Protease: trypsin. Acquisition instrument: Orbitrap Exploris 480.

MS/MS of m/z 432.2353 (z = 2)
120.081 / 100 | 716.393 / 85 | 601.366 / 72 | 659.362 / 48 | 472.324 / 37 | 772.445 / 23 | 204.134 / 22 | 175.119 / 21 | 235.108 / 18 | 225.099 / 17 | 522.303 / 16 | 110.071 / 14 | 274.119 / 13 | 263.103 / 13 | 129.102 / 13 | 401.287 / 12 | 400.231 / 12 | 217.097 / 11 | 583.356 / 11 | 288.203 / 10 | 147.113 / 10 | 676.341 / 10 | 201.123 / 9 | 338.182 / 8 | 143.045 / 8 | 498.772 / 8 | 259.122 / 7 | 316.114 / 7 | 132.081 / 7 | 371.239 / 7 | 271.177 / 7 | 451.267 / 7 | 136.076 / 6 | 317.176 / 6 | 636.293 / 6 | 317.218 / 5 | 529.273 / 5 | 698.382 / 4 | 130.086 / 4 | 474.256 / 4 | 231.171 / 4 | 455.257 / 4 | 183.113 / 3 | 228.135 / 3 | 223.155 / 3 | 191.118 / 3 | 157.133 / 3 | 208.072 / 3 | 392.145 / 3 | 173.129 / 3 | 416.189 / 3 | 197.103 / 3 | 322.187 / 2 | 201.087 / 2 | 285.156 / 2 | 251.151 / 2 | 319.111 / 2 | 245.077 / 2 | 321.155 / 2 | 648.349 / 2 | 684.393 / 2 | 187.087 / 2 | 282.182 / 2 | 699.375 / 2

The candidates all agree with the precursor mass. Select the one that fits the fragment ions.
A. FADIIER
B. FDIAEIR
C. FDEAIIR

C, FDEAIIR.

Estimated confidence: 99%
Fragment annotation:
120.081,immonium F
716.393,y6
601.366,y5
472.324,y4
175.119,y1
235.108,a2
263.103,b2
401.287,y3
583.356,y5-H2O
288.203,y2
316.114,int. DEA
271.177,y2-NH3
698.382,y6-H2O
392.145,b3
201.087,int. EA
245.077,int. DE